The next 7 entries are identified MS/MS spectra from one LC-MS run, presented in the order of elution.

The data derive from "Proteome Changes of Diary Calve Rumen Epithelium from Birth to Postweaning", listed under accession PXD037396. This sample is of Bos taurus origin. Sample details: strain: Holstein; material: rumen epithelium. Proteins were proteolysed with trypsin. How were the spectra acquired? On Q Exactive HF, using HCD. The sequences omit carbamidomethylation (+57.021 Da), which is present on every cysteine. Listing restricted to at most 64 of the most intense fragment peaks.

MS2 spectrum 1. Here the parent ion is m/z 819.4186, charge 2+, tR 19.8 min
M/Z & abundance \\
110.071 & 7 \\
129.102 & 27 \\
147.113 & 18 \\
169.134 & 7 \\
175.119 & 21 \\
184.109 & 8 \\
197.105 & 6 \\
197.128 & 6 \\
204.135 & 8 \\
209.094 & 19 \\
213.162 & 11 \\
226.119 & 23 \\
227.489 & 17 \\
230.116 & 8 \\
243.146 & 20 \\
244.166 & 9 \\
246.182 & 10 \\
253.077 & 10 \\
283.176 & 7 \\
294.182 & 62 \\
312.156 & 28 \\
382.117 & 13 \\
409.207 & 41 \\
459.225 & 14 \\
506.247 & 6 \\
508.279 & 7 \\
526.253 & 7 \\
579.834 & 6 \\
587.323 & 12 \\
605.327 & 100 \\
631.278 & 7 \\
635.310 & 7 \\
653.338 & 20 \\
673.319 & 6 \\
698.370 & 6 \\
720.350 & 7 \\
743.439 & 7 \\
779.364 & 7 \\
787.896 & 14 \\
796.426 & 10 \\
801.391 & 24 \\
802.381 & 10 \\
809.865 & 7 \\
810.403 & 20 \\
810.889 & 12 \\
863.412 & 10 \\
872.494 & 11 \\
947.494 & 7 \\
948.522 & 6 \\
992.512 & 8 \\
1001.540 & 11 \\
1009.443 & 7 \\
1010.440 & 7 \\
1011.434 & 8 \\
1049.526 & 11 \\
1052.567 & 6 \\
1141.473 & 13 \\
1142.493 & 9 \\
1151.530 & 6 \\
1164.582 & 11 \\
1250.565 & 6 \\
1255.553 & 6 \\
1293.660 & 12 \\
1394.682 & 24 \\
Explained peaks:
ion	m/z
y1-H2O	129.102
y1	147.113
b2-NH3	226.119
b2	243.146
y2	246.182
b11-NH3 2+	631.278
y7	743.439
precursor-NH3 2+	810.403
y8	872.494
y9	1001.540
y10	1164.582
y12	1394.682
Peptide: NKTEYEEAQNAIVK isolated at M+1
Estimated confidence: 99%

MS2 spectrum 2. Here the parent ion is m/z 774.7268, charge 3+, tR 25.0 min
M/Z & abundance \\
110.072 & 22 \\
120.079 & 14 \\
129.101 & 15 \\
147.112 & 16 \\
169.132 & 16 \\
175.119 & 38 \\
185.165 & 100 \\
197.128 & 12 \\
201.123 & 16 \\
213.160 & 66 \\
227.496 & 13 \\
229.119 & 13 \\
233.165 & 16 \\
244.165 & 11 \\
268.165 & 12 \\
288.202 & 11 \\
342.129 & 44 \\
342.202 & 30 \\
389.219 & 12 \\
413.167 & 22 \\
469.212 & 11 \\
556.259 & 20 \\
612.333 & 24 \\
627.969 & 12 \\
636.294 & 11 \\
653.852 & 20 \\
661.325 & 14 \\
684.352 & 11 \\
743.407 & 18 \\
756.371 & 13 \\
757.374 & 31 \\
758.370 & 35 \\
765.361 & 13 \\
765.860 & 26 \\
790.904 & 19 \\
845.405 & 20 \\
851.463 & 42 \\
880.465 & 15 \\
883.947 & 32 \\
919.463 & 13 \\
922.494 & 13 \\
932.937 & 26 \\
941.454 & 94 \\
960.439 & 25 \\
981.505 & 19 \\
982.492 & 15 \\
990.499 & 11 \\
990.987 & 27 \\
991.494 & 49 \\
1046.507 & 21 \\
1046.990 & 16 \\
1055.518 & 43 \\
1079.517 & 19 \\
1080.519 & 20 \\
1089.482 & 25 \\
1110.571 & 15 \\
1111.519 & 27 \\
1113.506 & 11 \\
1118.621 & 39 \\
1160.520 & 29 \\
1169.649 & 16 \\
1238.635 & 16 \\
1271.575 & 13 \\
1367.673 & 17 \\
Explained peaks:
ion	m/z
imm. H	110.072
y1	175.119
a2	185.165
int(VE-CO)	201.123
b2	213.160
int(VE)	229.119
b3	342.202
y11 2+	684.352
y6	743.407
y13 2+	790.904
b15-H2O 2+	845.405
y7	880.465
y15 2+	883.947
y16-NH3 2+	932.937
y16 2+	941.454
y8	981.505
y17-NH3 2+	982.492
y17 2+	990.987
y17 2+ isotope	991.494
y18-H2O 2+	1046.507
y18-NH3 2+	1046.990
y18 2+	1055.518
y9	1110.571
Peptide: LVEVN[Deamidated]GENVEKETHQQVVNR
Estimated confidence: 98%

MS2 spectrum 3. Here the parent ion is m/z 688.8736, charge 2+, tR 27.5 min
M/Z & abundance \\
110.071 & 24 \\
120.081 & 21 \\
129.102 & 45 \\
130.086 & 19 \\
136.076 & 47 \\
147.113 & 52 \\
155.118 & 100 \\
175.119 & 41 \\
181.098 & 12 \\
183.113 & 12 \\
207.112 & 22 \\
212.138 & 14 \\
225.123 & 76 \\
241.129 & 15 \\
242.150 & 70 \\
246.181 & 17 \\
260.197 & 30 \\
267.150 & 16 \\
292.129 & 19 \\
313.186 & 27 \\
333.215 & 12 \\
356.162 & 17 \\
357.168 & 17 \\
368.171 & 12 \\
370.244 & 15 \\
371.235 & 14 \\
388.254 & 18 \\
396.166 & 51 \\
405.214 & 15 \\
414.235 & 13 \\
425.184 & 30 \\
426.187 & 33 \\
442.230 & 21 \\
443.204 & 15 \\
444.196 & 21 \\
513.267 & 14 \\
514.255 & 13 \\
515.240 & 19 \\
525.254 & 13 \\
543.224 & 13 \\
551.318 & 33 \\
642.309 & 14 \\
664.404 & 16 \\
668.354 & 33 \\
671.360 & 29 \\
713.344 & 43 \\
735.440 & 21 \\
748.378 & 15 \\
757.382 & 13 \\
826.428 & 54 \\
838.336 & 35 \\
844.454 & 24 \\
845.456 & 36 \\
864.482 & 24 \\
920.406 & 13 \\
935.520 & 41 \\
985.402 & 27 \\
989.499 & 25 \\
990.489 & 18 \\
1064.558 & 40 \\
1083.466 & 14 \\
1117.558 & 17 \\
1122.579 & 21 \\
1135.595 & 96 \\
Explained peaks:
ion	m/z
y1-H2O	129.102
y1-NH3	130.086
imm. Y	136.076
y1	147.113
b2-NH3	225.123
b2	242.150
y2	260.197
int(YQ)	292.129
b3	313.186
y3-H2O	370.244
y3	388.254
int(LYQ)	405.214
a4	414.235
b4	442.230
b5	513.267
y4	551.318
b6	642.309
y5	664.404
b7	713.344
y6	735.440
b8	826.428
y7	864.482
y8	935.520
b9	989.499
y9	1064.558
b10	1117.558
y10	1135.595
Peptide: [Delta:H(2)C(2)]-SKAEAEALYQIK
Estimated confidence: 85%

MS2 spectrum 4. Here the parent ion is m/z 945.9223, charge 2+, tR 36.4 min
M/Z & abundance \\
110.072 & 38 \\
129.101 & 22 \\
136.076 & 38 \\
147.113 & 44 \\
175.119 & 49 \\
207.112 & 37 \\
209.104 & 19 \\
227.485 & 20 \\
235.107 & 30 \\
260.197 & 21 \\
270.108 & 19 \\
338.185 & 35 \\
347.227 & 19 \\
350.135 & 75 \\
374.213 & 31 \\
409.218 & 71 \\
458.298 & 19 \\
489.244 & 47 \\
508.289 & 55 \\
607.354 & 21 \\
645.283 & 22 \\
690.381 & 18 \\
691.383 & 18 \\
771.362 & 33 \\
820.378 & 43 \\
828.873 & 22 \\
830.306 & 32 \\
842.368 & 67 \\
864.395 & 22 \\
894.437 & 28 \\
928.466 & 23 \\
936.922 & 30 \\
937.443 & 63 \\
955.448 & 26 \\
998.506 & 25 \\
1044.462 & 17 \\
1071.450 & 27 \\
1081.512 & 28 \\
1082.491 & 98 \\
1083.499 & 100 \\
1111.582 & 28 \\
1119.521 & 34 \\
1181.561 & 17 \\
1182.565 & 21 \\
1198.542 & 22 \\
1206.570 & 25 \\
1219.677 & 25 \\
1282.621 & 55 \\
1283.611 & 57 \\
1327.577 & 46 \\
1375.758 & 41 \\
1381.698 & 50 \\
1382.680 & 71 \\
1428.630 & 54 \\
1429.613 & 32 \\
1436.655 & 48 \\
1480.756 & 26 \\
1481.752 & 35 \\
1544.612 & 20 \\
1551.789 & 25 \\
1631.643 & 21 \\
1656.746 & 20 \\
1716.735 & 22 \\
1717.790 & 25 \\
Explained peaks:
ion	m/z
y1-H2O	129.101
imm. Y	136.076
y1	147.113
a2	207.112
b2	235.107
y2	260.197
y3	347.227
b3	350.135
y13 2+	771.362
y14 2+	828.873
y7	842.368
y15 2+	864.395
precursor-H2O 2+	936.922
y8-H2O	937.443
y8	955.448
y9	1083.499
y10	1198.542
y11	1327.577
y12	1428.630
b13	1544.612
b14	1631.643
y14	1656.746
Peptide: YADLTEDQLPSCESLK with a sodium ion in place of a proton (+21.982 Da); the site is not settled
Estimated confidence: 90%

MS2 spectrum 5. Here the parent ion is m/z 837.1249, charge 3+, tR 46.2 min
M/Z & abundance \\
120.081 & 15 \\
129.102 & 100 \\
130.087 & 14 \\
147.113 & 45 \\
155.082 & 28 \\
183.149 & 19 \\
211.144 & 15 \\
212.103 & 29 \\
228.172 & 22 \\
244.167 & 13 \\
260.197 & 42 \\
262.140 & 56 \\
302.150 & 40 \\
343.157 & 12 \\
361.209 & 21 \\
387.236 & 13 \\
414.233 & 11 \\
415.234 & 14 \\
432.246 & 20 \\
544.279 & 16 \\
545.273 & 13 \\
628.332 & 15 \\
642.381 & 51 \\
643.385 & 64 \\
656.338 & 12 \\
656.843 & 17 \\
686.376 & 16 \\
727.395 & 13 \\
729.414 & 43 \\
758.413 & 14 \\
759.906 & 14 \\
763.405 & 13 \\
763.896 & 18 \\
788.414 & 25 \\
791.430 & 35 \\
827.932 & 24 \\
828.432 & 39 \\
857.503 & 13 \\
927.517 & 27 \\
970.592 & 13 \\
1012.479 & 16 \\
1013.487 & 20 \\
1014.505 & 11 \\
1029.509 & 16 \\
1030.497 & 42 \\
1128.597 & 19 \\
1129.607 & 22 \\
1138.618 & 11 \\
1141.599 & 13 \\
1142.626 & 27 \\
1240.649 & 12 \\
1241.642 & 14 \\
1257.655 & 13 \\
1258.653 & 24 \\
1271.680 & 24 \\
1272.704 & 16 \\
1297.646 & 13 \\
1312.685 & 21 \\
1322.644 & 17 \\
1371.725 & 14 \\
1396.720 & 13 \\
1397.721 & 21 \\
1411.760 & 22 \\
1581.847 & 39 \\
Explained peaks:
ion	m/z
y1-H2O	129.102
y1-NH3	130.087
y1	147.113
b2-NH3	211.144
b2	228.172
y2	260.197
b4	414.233
b6	628.332
b7	727.395
y7	729.414
y15 2+	791.430
y8	857.503
b9	927.517
y9	970.592
b11	1138.618
y11	1142.626
y12	1271.680
y15	1581.847
Peptide: VKGEVDVSLPNVEGDLKGPSLDIK isolated at M+1
Estimated confidence: 99%

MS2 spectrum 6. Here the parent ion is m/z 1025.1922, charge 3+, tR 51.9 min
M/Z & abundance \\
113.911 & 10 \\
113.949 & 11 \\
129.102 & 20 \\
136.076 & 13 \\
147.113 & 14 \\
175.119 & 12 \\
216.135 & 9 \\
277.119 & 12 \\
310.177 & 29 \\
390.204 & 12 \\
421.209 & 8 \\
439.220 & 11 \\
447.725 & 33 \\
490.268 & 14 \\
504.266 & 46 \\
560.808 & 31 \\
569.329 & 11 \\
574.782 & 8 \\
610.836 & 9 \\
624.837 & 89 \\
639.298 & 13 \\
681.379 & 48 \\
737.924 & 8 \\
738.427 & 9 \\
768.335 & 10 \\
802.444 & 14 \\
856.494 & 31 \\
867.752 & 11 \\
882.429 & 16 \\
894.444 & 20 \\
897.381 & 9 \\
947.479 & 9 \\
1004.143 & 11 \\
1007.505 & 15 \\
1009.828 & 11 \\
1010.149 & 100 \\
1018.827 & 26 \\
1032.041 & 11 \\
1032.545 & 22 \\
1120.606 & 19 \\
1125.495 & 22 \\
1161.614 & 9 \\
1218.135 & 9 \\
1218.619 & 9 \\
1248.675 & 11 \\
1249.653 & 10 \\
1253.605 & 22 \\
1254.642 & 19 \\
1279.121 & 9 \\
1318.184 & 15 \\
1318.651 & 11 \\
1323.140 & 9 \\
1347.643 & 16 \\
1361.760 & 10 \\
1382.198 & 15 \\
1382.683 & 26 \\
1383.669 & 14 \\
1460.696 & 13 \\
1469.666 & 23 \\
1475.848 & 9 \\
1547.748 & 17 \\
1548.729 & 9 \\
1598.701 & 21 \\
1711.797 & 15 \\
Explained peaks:
ion	m/z
y1-H2O	129.102
imm. Y	136.076
y1	147.113
y2	310.177
y3-H2O	421.209
y3	439.220
b8 2+	447.725
b9 2+	504.266
b10 2+	560.808
b11 2+	624.837
y5	639.298
b12 2+	681.379
b13 2+	737.924
b13 2+ isotope	738.427
y6	768.335
b14 2+	802.444
b8	894.444
y7	897.381
b18 2+	1032.041
b18 2+ isotope	1032.545
b10	1120.606
y9	1125.495
b11	1248.675
y10	1253.605
b12	1361.760
b24 2+	1382.198
y12	1469.666
y13	1598.701
y14	1711.797
Peptide: RLEAAHTDLLQLLESEKDLEEAEEYK isolated at M+1
Estimated confidence: 99%

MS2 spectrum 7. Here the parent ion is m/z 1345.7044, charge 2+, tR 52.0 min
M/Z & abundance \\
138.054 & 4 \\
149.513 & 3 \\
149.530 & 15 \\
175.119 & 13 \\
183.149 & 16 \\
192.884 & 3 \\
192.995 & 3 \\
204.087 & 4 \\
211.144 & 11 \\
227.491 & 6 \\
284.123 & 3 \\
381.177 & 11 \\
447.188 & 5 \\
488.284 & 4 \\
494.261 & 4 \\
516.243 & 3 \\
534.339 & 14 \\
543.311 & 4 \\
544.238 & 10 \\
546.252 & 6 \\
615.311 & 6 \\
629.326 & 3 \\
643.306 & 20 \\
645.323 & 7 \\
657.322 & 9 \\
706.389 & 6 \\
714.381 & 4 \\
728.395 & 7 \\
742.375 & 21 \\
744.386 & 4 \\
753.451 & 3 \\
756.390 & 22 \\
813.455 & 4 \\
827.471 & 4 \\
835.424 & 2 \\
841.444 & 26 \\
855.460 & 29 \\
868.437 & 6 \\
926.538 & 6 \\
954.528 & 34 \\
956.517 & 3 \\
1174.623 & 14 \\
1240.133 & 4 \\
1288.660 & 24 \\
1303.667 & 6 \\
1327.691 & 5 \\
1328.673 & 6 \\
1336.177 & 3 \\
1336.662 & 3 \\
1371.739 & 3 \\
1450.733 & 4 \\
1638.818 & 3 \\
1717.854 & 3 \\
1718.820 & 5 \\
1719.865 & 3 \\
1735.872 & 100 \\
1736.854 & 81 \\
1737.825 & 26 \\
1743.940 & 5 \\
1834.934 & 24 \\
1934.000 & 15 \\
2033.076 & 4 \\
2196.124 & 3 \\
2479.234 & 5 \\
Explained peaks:
ion	m/z
y1	175.119
a2	183.149
b2	211.144
int(PGE)	284.123
int(PPGE)	381.177
int(PGEY)	447.188
b5	494.261
y4	534.339
int(PPGEY)	544.238
int(PGEYV)	546.252
a6	629.326
int(PPGEYV)	643.306
int(PGEYVV)	645.323
b6	657.322
y6	706.389
a7	728.395
b7	756.390
a8	827.471
y7	835.424
b8	855.460
y15 2+	868.437
a9	926.538
b9	954.528
y10	1174.623
y22 2+	1240.133
y23 2+	1288.660
y11	1303.667
precursor-H2O 2+	1336.177
y12	1450.733
y14	1638.818
y15-H2O	1717.854
y15-NH3	1718.820
y15	1735.872
y16	1834.934
y17	1934.000
y18	2033.076
y19	2196.124
y22	2479.234
Peptide: LPPGEYVVVPSTFEPNKEGDFVLR isolated at M+1
Estimated confidence: 99%